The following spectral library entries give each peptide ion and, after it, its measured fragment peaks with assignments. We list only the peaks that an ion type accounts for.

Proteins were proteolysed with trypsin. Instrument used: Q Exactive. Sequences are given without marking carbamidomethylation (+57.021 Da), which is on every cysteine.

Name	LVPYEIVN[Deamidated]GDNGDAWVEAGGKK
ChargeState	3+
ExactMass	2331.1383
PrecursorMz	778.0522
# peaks
{390.167, 100} (PYE internal)
{809.382, 71} (y16^2)
{688.401, 69} (y7)
{185.166, 61} (a2)
{503.251, 53} (PYEI internal)
{760.349, 52} (y15^2+i)
{759.846, 50} (y15^2)
{1518.700, 40} (y15)
{589.336, 38} (y6)
{874.483, 36} (y8)
{602.325, 33} (b5)
{1060.532, 31} (y10)
{460.291, 26} (y5)
{707.336, 25} (y20^3)
{945.521, 24} (y9)
{702.332, 22} (y14^2)
{751.346, 21} (y15-NH3^2)
{865.926, 18} (y17^2)
{1117.560, 18} (y11)
{389.252, 16} (y4)
{930.442, 16} (y18^2)
{1617.747, 16} (y16)
{213.160, 14} (b2)
{1012.481, 8} (y19^2+i)
{616.313, 7} (y12^2)
{800.875, 7} (y16-NH3^2)
{1231.593, 7} (y12)
{574.327, 6} (a5)
{1011.971, 5} (y19^2)
{921.944, 5} (y18-NH3^2)
{406.200, 5} (YEI internal)
{1051.994, 5} (y20-NH3^2)
{300.156, 5} (VEA internal)
{571.326, 5} (y6-H2O)
Posterior probability: 98%